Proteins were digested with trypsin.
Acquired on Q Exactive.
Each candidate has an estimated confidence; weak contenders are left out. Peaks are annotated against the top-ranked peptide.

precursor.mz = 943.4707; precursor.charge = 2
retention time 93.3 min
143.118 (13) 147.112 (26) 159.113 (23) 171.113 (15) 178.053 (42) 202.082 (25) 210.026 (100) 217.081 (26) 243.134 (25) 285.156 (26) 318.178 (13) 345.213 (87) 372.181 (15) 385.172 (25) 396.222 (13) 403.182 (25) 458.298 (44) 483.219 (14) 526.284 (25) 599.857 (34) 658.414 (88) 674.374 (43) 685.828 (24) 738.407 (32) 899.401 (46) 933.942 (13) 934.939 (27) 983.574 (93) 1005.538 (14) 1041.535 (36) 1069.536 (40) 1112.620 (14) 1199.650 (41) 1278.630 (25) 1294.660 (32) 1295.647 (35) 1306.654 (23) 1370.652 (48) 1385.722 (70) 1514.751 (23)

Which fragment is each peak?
[(147.112, "y1 +K"), (345.213, "y3 +PT"), (458.298, "y4 +I"), (674.374, "y6 +TD"), (983.574, "y9 +PLV"), (1112.620, "y10 +E"), (1199.650, "y11 +S"), (1385.722, "y13 +GE"), (1514.751, "y14 +E"), (171.113, "b2 +AV"), (285.156, "b3 +N"), (372.181, "b4 +S"), (483.219, "b5-H2O"), (143.118, "a2"), (526.284, "internal PLVTD")]

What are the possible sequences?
{"AVNSEGESEPLVTDIPTK": 0.99}

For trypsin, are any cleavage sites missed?
Count: 0.

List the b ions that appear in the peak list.
b2, b3 and b4.

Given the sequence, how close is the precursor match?
Referenced to the computed m/z of 943.4731, the error is -2.5 ppm.